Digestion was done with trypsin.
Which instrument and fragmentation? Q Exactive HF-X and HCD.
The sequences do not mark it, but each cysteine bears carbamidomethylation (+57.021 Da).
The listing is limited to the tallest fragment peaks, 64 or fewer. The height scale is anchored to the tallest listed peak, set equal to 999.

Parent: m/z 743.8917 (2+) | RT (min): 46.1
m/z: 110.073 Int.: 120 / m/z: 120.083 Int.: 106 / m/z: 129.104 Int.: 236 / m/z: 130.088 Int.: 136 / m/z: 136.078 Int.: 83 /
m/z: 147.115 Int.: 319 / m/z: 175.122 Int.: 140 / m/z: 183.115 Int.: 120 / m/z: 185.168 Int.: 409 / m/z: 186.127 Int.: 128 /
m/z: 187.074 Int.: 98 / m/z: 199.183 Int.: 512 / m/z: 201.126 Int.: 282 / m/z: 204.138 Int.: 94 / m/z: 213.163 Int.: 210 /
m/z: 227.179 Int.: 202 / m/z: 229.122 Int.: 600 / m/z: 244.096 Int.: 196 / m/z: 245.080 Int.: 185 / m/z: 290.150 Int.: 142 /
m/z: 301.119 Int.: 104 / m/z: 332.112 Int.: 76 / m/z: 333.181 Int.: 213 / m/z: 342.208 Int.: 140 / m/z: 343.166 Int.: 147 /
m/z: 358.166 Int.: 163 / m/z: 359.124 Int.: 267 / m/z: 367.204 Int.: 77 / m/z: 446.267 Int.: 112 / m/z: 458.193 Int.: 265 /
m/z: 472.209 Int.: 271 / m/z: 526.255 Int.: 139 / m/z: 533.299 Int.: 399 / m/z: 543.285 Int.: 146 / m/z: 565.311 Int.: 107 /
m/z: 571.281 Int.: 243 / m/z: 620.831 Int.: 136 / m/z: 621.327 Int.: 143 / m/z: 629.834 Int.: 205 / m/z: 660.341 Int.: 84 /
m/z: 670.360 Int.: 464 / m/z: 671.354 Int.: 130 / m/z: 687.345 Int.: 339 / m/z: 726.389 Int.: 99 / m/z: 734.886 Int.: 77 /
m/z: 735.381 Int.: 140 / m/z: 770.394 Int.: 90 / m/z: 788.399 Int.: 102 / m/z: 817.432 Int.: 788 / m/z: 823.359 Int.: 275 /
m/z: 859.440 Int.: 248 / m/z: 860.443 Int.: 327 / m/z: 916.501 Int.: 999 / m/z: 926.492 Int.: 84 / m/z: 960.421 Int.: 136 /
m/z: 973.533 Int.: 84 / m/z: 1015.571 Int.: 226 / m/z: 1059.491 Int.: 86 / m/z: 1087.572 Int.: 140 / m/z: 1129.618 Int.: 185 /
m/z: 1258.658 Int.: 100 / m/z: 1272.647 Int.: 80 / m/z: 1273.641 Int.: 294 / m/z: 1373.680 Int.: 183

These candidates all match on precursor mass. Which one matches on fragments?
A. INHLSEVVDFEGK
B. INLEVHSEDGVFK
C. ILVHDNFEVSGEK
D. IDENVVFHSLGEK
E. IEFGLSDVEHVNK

(D)
b and y ion matches: 6 for A, 3 for B, 5 for C, 18 for D and 3 for E.

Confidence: 99%
Interpreted peaks: y1 +K (147.115) | y3 +GE (333.181) | y4 +L (446.267) | y5 +S (533.299) | y6 +H (670.360) | y7 +F (817.432) | y8 +V (916.501) | y9 +V (1015.571) | y10 +N (1129.618) | y10(2+) (565.311) | y11 +E (1258.658) | y11(2+) (629.834) | y12 +D (1373.680) | y12(2+) (687.345) | b2 +ID (229.122) | b3 +E (358.166) | b4 +N (472.209) | b5 +V (571.281) | y1-18 (129.104) | y1-17 (130.088) | y11-18(2+) (620.831) | a2 (201.126) | a5 (543.285) | precursor-18(2+) (734.886) | precursor-17(2+) (735.381) | int. GE (187.074) | int. EN (244.096) | int. DE (245.080) | int. ENV (343.166) | int. DEN (359.124) | int. DENV (458.193) | imm(H) (110.073) | imm(F) (120.083) | y11-18(2+)+i (621.327)